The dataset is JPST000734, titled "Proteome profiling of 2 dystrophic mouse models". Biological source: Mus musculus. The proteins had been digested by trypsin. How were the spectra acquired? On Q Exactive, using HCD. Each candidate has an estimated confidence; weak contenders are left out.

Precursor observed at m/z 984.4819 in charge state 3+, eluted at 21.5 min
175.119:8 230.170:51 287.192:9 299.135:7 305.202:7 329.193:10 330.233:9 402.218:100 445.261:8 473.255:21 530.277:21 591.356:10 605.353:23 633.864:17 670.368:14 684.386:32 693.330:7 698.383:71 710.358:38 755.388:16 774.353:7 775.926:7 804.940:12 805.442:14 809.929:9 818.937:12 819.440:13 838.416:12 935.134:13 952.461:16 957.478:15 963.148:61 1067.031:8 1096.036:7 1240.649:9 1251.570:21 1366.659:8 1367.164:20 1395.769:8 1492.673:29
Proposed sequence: (tmt)-GDAGPAGPK(tmt)GEPGSP(ox)GENGAP(ox)GQM(ox)GPR
Confidence: 30%
Measured neutral mass: 2950.424 Da
Labelled peaks: 175.119: y1, 329.193: y3, 774.353: y7, 287.192: b1, 402.218: b2, 473.255: b3, 530.277: b4, 755.388: b7, 605.353: b9 2+, 633.864: b10 2+, 1395.769: b11, 698.383: b11 2+, 818.937: b14 2+, 710.358: y7-CH4SO, 838.416: y9-CH4SO, 952.461: y10-CH4SO, 1251.570: y13-CH4SO, 1492.673: y16-CH4SO, 809.929: b14-H2O 2+, 445.261: a3, 963.148: p-CH4SO 3+, 299.135: internal P(ox)GQ, 230.170: intact tag, 819.440: b14 2+ iso1